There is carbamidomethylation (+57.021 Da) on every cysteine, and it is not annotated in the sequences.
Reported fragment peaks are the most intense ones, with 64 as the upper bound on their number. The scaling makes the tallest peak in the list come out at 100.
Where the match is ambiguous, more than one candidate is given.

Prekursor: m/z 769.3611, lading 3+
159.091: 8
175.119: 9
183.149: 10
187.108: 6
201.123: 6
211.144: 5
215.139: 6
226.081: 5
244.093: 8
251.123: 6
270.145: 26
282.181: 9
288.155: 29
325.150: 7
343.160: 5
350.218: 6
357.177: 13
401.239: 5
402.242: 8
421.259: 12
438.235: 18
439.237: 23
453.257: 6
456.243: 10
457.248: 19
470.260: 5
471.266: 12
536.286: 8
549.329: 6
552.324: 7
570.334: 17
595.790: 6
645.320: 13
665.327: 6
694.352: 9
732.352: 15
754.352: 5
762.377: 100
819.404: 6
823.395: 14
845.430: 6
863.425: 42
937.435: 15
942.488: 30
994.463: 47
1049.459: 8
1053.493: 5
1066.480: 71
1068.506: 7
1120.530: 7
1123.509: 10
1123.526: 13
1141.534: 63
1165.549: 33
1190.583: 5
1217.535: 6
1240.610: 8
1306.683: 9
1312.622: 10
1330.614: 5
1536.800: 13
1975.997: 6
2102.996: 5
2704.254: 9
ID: IVHSGAEENEVFMTPEDFVR [confident]
Modifications: none; Molecular formula: C101H152N26O34S; Calculated mass: 2305.0685 Da; Precursor mass error: -3.0 ppm; Bond coverage: 13 of 19; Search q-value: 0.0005; Organism: Nematostella vectensis; Neutral mass: 2305.061 Da; Order not shown by the fragments: I1-H3, S4-E7, F18-V19
Annotated peaks: 175.119 is y1 | 421.259 is y3 | 536.286 is y4 | 665.327 is y5 | 762.377 is y6 | 863.425 is y7 | 994.463 is y8 | 1141.534 is y9 | 1240.610 is y10 | 350.218 is b3 | 694.352 is b7 | 823.395 is b8 | 937.435 is b9 | 1066.480 is b10 | 1165.549 is b11 | 1312.622 is b12 | 1123.526 is y9-18 | 1049.459 is b10-17 | 226.081 is internal EN-18 | 244.093 is internal EN | 325.150 is internal NEV-18 | 343.160 is internal NEV

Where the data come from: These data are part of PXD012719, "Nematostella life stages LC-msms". The sample was taken from Nematostella vectensis. Proteins were cut into peptides with trypsin. Analysis was carried out on Q Exactive. Note that fragments of known charge are reported as if singly charged.